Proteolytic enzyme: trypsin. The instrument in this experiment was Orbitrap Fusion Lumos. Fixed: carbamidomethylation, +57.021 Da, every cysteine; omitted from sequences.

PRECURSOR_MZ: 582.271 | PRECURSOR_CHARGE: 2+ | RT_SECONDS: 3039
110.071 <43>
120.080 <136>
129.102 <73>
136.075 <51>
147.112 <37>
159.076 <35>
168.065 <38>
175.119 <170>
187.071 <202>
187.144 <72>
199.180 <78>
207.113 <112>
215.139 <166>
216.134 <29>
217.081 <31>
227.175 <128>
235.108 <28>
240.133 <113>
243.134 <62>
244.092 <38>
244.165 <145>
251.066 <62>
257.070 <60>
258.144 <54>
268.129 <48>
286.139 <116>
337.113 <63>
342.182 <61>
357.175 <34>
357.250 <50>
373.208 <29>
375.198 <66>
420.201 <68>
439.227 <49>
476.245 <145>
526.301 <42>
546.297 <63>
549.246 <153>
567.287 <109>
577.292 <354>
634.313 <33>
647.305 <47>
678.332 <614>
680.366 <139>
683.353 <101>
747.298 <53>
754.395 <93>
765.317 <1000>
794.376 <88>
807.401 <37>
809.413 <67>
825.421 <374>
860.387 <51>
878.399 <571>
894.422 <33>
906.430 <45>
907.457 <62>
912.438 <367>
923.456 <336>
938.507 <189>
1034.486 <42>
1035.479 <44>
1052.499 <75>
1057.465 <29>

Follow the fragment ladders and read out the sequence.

Neutral mass 1162.527 Da (precursor m/z 582.271, 2+).

y ladder, read from the C-terminal end, beginning with water plus a proton (19.018):
y1 175.119: +156.101 = R
y3 420.201: +245.082 = a gap, perhaps M + N
y4 549.246: +129.045 = E
y6 765.317: +216.071 = a gap, perhaps D + T, or E + S
y7 878.399: +113.082 = L/I
y ion 1034.486: +156.087 = a gap, perhaps R, or G + V
From the end of the y ladder to the whole peptide (MH+): 129.05 = E

b ladder (N-terminus first), start = proton (1.007):
b ion 187.071: +186.064 = a gap, perhaps W, or A + D, or E + G
b ion 286.139: +99.068 = V

Joining the ladders at b 187.071 and y 1034.486: 57.02 = G

From these steps alone: EGVL[216.071]E[245.082]R. Leu and Ile weigh the same, so both are written L.

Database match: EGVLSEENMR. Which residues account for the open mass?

SE accounts for the 216.071 gap (calc. 216.075).
NM accounts for the 245.082 gap (calc. 245.083).
Its calculated mass is 1162.529 Da, and the precursor gives 1162.527.

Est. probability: 99%
Fragment annotation:
  159.076 a2
  175.119 y1
  187.071 b2
  258.144 a3
  268.129 b3-H2O
  286.139 b3
  420.201 y3
  549.246 y4
  765.317 y6
  860.387 y7-H2O
  878.399 y7
  1034.486 y9